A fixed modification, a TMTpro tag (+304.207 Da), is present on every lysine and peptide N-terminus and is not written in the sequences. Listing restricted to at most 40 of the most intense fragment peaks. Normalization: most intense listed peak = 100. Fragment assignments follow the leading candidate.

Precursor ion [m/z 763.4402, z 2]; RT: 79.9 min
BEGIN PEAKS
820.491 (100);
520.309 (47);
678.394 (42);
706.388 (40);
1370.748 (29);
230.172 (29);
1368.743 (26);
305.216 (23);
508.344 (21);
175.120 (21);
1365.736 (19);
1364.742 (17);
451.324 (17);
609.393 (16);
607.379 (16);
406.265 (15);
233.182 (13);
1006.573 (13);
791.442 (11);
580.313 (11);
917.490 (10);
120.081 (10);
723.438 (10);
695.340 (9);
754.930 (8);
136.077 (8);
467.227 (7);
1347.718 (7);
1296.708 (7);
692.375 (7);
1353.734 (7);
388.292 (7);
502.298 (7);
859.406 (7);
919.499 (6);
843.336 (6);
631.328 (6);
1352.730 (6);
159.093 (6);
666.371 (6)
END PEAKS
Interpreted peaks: y1 = 451.324, y2 = 508.344, y3 = 609.393, y4 = 723.438, y5 = 820.491, y6 = 1006.573, b1 = 406.265, b2 = 520.309, b3 = 706.388, b5 = 917.490, b2-H2O = 502.298, a3 = 678.394, parent-NH3++ = 754.930, immonium W = 159.093, intact tag = 305.216
Rank 1: TNWPNTGK (0.99)
Mods: only the fixed ones | Molecular formula: C56[13C]14H110N14[15N]4O19 | Mass error: +7.4 ppm | Explained intensity: 56% | Protein: RAD50-interacting protein 1 (Rint1, Q8BZ36) | Residues: 785-792 | Measured neutral mass: 1524.866 Da

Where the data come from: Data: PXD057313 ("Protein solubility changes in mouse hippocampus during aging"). The sample was sourced from Mus musculus. Experimental condition: run type: fraction series; material: hippocampus; fraction: 8. Digestion: trypsin. The spectra come from Orbitrap Exploris 480, and fragmentation was by HCD.